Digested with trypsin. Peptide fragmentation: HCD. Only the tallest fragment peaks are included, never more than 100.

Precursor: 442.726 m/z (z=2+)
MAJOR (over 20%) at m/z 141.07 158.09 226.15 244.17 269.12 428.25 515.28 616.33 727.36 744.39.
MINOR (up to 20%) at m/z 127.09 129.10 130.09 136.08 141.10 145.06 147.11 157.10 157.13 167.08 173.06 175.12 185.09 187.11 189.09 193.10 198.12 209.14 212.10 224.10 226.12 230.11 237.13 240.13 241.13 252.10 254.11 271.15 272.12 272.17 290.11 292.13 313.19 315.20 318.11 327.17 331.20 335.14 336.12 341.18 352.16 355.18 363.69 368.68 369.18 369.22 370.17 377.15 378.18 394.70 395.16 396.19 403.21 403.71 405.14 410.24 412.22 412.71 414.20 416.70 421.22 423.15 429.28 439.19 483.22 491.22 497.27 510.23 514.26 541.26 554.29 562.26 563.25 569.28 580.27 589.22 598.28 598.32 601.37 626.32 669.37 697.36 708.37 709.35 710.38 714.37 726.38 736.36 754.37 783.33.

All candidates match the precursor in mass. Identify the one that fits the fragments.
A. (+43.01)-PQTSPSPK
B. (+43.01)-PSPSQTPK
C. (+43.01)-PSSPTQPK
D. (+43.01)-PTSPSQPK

(+43.01)-PQTSPSPK, labeled A.

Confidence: 99%
Assignments: 147.11 is y1, 244.17 is y2, 331.20 is y3, 428.25 is y4, 515.28 is y5, 616.33 is y6, 744.39 is y7, 141.07 is b1, 269.12 is b2, 370.17 is b3, 129.10 is y1-H2O, 130.09 is y1-NH3, 226.15 is y2-H2O, 313.19 is y3-H2O, 410.24 is y4-H2O, 497.27 is y5-H2O, 598.32 is y6-H2O, 726.38 is y7-H2O, 727.36 is y7-NH3, 363.69 is y7-H2O²⁺, 252.10 is b2-NH3, 352.16 is b3-H2O, 439.19 is b4-H2O, 241.13 is a2, 157.10 is int(SP-CO), 167.08 is int(SP-H2O), 185.09 is int(SP), 189.09 is int(TS), 212.10 is int(QT-H2O), 230.11 is int(QT), 254.11 is int(SPS-H2O), 272.12 is int(SPS), 369.18 is int(SPSP), 414.20 is int(QTSP)